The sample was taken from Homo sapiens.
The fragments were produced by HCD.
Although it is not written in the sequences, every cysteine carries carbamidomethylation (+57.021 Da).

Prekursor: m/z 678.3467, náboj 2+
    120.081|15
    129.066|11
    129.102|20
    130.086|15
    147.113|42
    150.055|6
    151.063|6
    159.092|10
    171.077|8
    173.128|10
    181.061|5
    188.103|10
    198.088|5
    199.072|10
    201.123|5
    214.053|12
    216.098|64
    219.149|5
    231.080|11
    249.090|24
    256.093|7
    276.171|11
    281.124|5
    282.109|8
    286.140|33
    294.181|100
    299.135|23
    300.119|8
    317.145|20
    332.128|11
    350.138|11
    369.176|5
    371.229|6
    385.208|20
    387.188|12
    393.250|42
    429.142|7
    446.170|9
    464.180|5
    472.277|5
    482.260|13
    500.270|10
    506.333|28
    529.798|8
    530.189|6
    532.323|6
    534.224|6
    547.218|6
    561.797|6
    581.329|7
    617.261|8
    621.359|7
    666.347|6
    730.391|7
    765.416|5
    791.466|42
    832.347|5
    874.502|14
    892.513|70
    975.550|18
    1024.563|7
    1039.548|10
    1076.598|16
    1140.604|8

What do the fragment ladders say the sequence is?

Neutral mass 1354.679 Da (precursor m/z 678.3467, 2+).

y ions: C-terminus first, starting mass water plus a proton (19.018):
y1 147.113: +128.095 = K
y2 294.181: +147.068 = F
y3 393.250: +99.069 = V
y4 506.333: +113.083 = L/I
y5 621.359: +115.026 = D
y7 791.466: +170.107 = a gap consistent with A + V, or G + L/I
y8 892.513: +101.047 = T
y9 1039.548: +147.035 = M(+15.99)
y10 1140.604: +101.056 = T
Delta mass, final y ion to intact peptide (MH+): 215.08 = a gap consistent with N + T, or Q + S

Starting from a proton (1.007), the b series reads from the N-terminus:
b2 216.098: +215.091 = a gap consistent with N + T, or Q + S
b3 317.145: +101.047 = T
b4 464.180: +147.035 = M(+15.99)

That gives (215.091 Da)TM[Oxidation]T(170.107 Da)DLVFK; these steps do not settle the rest. Each L may be isoleucine.

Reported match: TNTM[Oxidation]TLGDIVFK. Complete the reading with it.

Gap 215.091 -> TN (215.091)
Gap 170.107 -> LG (170.106)
Calculated mass 1354.680 Da; observed 1354.679 Da.

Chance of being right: 0.99
Fragment assignments: 147.113 y1; 294.181 y2; 393.250 y3; 506.333 y4; 621.359 y5; 791.466 y7; 892.513 y8; 1039.548 y9; 1140.604 y10; 216.098 b2; 317.145 b3; 464.180 b4; 129.102 y1-H2O; 130.086 y1-NH3; 276.171 y2-H2O; 874.502 y8-H2O; 975.550 y9-CH4SO; 1076.598 y10-CH4SO; 561.797 y10-H2O²⁺; 198.088 b2-H2O; 199.072 b2-NH3; 299.135 b3-H2O; 300.119 b3-NH3; 446.170 b4-H2O; 547.218 b5-H2O; 832.347 b8-H2O; 188.103 a2; 231.080 TM[Oxidation]-H2O internal; 249.090 TM[Oxidation] internal; 286.140 LGD internal; 332.128 TM[Oxidation]T-H2O internal; 350.138 TM[Oxidation]T internal; 385.208 GDIV internal; 387.188 TLGD internal; 120.081 imm(F)